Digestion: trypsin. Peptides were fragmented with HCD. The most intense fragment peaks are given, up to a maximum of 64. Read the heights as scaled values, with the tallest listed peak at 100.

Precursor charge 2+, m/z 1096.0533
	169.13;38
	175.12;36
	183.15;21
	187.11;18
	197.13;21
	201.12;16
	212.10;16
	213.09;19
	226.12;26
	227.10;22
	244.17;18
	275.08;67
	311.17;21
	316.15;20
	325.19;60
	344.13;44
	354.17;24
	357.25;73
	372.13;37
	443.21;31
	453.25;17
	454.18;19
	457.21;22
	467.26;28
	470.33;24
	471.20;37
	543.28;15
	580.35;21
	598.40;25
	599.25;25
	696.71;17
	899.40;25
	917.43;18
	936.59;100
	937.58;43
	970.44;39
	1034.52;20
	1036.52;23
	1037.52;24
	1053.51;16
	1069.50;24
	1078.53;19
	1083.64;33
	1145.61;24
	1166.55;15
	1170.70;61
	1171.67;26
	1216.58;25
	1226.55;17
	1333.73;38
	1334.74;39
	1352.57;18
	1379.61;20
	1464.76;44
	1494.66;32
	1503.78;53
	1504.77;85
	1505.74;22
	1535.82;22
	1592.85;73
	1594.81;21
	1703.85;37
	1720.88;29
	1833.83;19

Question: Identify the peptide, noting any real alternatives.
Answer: {"C(cam)NPVQGAMYSFPQIQLPLK": "99%"}

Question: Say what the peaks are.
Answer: 357.25 = y3, 470.33 = y4, 598.40 = y5, 936.59 = y8, 1083.64 = y9, 1170.70 = y10, 1333.73 = y11, 1464.76 = y12, 1535.82 = y13, 1592.85 = y14, 1720.88 = y15, 275.08 = b2, 372.13 = b3, 471.20 = b4, 599.25 = b5, 1352.57 = b12, 1703.85 = y15-NH3, 454.18 = b4-NH3, 443.21 = a4, 311.17 = int(NPV), 325.19 = int(PVQ), 467.26 = int(PQIQ), 580.35 = int(PQIQL), 1334.74 = y11 iso1

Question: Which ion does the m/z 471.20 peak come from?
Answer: m/z: 471.20 | Ion: b4 | Description: the first 4 residues (CNPV), charge 1+